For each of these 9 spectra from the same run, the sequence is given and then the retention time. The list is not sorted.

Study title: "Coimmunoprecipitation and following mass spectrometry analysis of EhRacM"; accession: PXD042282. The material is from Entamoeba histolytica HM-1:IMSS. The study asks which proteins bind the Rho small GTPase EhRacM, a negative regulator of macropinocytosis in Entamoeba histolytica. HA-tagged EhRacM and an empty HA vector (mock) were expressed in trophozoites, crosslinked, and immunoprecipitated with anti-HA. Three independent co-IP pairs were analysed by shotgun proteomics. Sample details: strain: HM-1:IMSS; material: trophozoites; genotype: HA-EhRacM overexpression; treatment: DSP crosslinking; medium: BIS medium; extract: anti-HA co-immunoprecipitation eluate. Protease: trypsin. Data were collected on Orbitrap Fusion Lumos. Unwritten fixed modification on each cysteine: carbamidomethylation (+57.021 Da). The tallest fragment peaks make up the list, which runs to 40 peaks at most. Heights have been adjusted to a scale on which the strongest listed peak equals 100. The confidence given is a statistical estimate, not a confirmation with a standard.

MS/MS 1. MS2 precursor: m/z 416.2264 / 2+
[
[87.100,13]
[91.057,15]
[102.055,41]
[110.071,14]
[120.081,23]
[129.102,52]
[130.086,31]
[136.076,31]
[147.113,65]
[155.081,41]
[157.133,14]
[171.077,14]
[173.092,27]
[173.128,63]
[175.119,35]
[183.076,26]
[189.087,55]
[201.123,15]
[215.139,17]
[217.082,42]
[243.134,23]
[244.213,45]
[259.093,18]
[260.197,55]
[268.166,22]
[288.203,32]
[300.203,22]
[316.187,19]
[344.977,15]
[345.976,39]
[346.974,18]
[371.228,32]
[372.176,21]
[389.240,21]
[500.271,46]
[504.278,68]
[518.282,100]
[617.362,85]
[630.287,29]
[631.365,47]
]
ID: EAIEELK (probable, 90%); alternatively EALEELK (unlikely, 5%)
Leucine and isoleucine cannot be told apart here.
Peak identities under the best match: a1 at 102.055 | y1-18 at 129.102 | y1-17 at 130.086 | y1 at 147.113 | a2 at 173.092 | b2-18 at 183.076 | y2 at 260.197 | y5(2+) at 316.187 | y3-18 at 371.228 | IEE internal at 372.176 | y3 at 389.240 | y4-18 at 500.271 | y4 at 518.282 | y5 at 631.365
RT (min): 36.5

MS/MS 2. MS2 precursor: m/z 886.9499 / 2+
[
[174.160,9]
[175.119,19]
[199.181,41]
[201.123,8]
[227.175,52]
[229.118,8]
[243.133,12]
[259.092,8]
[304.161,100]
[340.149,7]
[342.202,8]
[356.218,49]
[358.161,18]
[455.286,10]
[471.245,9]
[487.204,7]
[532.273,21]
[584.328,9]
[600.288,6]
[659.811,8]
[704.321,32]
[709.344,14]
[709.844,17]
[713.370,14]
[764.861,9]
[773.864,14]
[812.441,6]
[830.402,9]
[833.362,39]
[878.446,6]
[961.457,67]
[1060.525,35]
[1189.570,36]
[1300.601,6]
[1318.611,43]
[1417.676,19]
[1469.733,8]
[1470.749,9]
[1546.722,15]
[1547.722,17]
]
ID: LLEVEEVKEGDIDER (confident, 99%)
Peak identities: y1 at 175.119 | a2 at 199.181 | EV-28 internal at 201.123 | b2 at 227.175 | EV internal at 229.118 | LE internal at 243.133 | EE internal at 259.092 | y2 at 304.161 | EVE-18 internal at 340.149 | LEV internal at 342.202 | b3 at 356.218 | EVE internal at 358.161 | b4 at 455.286 | LEVE internal at 471.245 | EVEE internal at 487.204 | y4 at 532.273 | b5 at 584.328 | y11(2+) at 659.811 | y6 at 704.321 | y12(2+) at 709.344 | y12(2+) iso1 at 709.844 | b6 at 713.370 | y13-18(2+) at 764.861 | y13(2+) at 773.864 | b7 at 812.441 | y14(2+) at 830.402 | y7 at 833.362 | y8 at 961.457 | y9 at 1060.525 | y10 at 1189.570 | y11-18 at 1300.601 | y11 at 1318.611 | y12 at 1417.676 | b13 at 1469.733 | b13 iso1 at 1470.749 | y13 at 1546.722 | y13 iso1 at 1547.722
RT (min): 53.4

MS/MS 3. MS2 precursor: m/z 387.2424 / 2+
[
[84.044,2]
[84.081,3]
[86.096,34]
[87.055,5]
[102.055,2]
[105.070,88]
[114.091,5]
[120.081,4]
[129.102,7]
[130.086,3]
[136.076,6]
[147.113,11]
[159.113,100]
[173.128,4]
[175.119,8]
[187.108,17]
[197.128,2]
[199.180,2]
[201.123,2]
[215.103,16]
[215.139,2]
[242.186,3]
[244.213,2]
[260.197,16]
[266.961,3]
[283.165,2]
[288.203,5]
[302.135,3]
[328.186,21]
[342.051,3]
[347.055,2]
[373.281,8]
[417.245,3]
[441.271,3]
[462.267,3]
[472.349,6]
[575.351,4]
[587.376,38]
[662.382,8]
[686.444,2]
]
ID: SVDVLLK (confident, 99%)
Peak identities: imm. K-17 at 84.081 | imm. L/I at 86.096 | y1-18 at 129.102 | y1-17 at 130.086 | y1 at 147.113 | a2 at 159.113 | b2 at 187.108 | VD internal at 215.103 | y2-18 at 242.186 | y2 at 260.197 | b3 at 302.135 | DVL internal at 328.186 | y3 at 373.281 | DVLL internal at 441.271 | y4 at 472.349 | y5 at 587.376 | y6 at 686.444
RT (min): 50.1

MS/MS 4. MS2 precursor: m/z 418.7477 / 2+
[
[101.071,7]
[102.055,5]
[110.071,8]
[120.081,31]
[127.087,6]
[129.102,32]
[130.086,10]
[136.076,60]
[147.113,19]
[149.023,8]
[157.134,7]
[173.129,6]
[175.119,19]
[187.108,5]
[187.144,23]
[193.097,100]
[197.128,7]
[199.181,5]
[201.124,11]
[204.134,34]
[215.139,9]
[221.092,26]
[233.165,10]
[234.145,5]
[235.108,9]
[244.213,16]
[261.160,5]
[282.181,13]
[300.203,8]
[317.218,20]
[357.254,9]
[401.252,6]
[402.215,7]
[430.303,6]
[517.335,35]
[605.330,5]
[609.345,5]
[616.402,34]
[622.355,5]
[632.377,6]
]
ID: GYVSLIGK (confident, 99%)
Peak identities: y1-18 at 129.102 | y1-17 at 130.086 | imm. Y at 136.076 | y1 at 147.113 | SL-28 internal at 173.129 | y2-17 at 187.108 | a2 at 193.097 | SL internal at 201.124 | y2 at 204.134 | b2 at 221.092 | y3 at 317.218 | y4 at 430.303 | y5 at 517.335 | y6 at 616.402
RT (min): 51.5

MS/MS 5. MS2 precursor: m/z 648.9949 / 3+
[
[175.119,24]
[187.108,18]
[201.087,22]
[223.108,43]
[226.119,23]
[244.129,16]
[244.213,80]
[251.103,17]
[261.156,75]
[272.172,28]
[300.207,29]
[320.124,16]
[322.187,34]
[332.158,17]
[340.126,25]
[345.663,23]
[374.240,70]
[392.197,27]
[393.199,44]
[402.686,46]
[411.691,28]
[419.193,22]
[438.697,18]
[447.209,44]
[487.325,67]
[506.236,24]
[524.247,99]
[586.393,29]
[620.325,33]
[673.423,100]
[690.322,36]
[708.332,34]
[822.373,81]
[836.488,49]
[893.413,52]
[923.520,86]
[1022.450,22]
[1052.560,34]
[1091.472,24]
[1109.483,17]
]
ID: LAHSDPSNAESYSVILNK (confident, 99%)
Peak identities: SV internal at 187.108 | AE internal at 201.087 | SY-28 internal at 223.108 | y2-17 at 244.129 | SY internal at 251.103 | y2 at 261.156 | b3 at 322.187 | HSD internal at 340.126 | b7-18(2+) at 345.663 | y3 at 374.240 | b8-18(2+) at 402.686 | b8(2+) at 411.691 | b9-17(2+) at 438.697 | b9(2+) at 447.209 | y4 at 487.325 | b5-18 at 506.236 | b5 at 524.247 | y5 at 586.393 | y6 at 673.423 | b7-18 at 690.322 | b7 at 708.332 | b8 at 822.373 | y7 at 836.488 | b9 at 893.413 | y8 at 923.520 | b10 at 1022.450 | y9 at 1052.560 | b11-18 at 1091.472 | b11 at 1109.483
RT (min): 52.4

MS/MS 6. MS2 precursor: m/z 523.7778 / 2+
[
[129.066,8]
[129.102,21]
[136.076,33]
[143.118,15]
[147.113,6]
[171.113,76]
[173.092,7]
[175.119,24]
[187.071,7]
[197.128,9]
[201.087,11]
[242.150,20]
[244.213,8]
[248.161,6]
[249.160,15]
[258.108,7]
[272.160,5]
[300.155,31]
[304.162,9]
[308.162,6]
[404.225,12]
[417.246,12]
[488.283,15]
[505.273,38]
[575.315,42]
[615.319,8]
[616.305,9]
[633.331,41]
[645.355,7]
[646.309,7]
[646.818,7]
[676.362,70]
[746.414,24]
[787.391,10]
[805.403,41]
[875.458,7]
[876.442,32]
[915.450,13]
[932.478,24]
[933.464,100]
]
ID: LGAETSAIER (confident, 99%)
Peak identities: GA internal at 129.066 | a2 at 143.118 | b2 at 171.113 | AE-28 internal at 173.092 | y1 at 175.119 | AE internal at 201.087 | b3 at 242.150 | GAE internal at 258.108 | SAI internal at 272.160 | y2 at 304.162 | y3 at 417.246 | y4 at 488.283 | y5 at 575.315 | y6 at 676.362 | y7-18 at 787.391 | y7 at 805.403 | y8 at 876.442 | y9-18 at 915.450 | y9 at 933.464
RT (min): 34.9

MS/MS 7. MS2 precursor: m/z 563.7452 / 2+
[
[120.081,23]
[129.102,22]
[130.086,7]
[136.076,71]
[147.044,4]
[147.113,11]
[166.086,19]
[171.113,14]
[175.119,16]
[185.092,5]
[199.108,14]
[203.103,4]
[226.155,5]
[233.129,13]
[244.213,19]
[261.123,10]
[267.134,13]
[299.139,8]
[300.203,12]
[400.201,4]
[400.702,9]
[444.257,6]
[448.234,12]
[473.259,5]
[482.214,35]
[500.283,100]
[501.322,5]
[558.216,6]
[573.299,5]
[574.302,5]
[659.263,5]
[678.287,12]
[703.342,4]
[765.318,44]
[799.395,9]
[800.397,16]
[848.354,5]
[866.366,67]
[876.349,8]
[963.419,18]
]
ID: YPTSDDICR (confident, 99%)
Peak identities: imm. Y at 136.076 | PT-28 internal at 171.113 | y1 at 175.119 | PT internal at 199.108 | a2 at 233.129 | b2 at 261.123 | y3 at 448.234 | y8(2+) at 482.214 | y5 at 678.287 | y6 at 765.318 | y7-18 at 848.354 | y7 at 866.366 | y8 at 963.419
RT (min): 36.5

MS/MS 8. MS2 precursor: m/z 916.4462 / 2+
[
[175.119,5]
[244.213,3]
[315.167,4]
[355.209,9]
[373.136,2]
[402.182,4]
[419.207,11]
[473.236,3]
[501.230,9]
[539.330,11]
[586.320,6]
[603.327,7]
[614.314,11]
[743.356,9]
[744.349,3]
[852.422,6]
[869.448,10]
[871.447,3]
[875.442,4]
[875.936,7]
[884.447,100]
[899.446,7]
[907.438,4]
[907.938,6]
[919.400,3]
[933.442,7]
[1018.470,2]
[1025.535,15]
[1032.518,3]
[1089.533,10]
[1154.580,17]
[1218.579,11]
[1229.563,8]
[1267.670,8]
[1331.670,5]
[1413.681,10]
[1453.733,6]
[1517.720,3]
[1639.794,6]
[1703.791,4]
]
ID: KGEGEIEGVTNDALPM(+15.99)R (confident, 99%)
Peak identities: y1 at 175.119 | b3 at 315.167 | y3-64 at 355.209 | GEGE internal at 373.136 | y3-17 at 402.182 | y3 at 419.207 | a5 at 473.236 | b5 at 501.230 | y5-64 at 539.330 | a6 at 586.320 | y5 at 603.327 | b6 at 614.314 | b7 at 743.356 | y8-64 at 869.448 | a9 at 871.447 | p-64(2+) at 884.447 | b9 at 899.446 | p-18(2+) at 907.438 | p-17(2+) at 907.938 | y8 at 933.442 | y10-64 at 1025.535 | y9 at 1032.518 | y10 at 1089.533 | y11-64 at 1154.580 | y11 at 1218.579 | b12 at 1229.563 | y12-64 at 1267.670 | y12 at 1331.670 | b14 at 1413.681 | y14-64 at 1453.733 | y14 at 1517.720 | y16-64 at 1639.794 | y16 at 1703.791
RT (min): 47.2

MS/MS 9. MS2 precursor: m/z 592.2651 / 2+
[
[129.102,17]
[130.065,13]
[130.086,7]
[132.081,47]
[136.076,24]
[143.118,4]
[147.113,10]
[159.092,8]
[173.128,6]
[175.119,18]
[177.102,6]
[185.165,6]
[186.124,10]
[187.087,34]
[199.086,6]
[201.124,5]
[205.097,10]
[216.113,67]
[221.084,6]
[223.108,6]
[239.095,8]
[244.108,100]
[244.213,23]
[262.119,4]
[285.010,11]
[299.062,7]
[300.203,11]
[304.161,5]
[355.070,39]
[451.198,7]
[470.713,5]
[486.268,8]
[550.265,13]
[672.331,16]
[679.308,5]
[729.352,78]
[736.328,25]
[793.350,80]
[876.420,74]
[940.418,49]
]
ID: GWFGGEVM(+15.99)ER (confident, 99%)
Peak identities: imm. W at 159.092 | y1 at 175.119 | FG-28 internal at 177.102 | FG internal at 205.097 | a2 at 216.113 | b2 at 244.108 | FGG internal at 262.119 | y2 at 304.161 | y3 at 451.198 | y8(2+) at 470.713 | y4-64 at 486.268 | y4 at 550.265 | y6-64 at 672.331 | y5 at 679.308 | y7-64 at 729.352 | y6 at 736.328 | y7 at 793.350 | y8-64 at 876.420 | y8 at 940.418
RT (min): 56.1